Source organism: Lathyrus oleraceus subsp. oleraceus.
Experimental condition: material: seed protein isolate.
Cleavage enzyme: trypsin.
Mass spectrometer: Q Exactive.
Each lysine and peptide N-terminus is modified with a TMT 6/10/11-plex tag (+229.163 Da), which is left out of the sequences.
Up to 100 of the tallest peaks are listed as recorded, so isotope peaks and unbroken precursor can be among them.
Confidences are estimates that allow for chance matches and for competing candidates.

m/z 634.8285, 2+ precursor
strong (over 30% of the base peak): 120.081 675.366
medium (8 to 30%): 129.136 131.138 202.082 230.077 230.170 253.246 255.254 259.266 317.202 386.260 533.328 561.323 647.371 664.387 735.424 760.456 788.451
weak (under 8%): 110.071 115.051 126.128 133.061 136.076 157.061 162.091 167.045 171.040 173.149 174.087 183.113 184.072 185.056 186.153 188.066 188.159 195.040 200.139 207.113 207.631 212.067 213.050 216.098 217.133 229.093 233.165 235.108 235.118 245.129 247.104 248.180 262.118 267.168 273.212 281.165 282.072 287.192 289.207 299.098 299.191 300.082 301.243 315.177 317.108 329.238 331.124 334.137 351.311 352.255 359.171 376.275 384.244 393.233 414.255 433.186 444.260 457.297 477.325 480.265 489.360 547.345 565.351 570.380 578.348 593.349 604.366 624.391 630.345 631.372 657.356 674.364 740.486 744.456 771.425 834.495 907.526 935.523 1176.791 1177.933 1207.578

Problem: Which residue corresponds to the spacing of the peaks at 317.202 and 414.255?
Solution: The distance between the peaks is 97.053, which fits the residue mass of proline (P), 97.053.

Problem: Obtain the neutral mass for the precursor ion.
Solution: Using (m/z − 1.00728) × 2, the mass is 1267.642 Da.

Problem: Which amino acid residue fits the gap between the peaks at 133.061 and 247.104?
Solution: The residue matching the gap of 114.043 is asparagine (N), residue mass 114.043.

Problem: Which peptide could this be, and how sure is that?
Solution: SPFNIFSNN
Confidence in the match: near certain

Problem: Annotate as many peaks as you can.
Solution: y1-H2O (115.051); F immonium (120.081); reporter ion (126.128); reporter ion (129.136); reporter ion (131.138); y1 (133.061); SN-CO internal (174.087); SN-H2O internal (184.072); SN internal (202.082); FS-CO internal (207.113); PF-CO internal (217.133); y2-H2O (229.093); y2-NH3 (230.077); intact tag (230.170); FS internal (235.108); PF internal (245.129); y2 (247.104); FN internal (262.118); a1 (289.207); y3-NH3 (317.108); b1 (317.202); y3 (334.137); PFN internal (359.171); a2 (386.260); b2 (414.255); a3 (533.328); b3 (561.323); a4 (647.371); b4-H2O (657.356); b4 (675.366); a5 (760.456); b5-NH3 (771.425); b5 (788.451); a6 (907.526); b6 (935.523)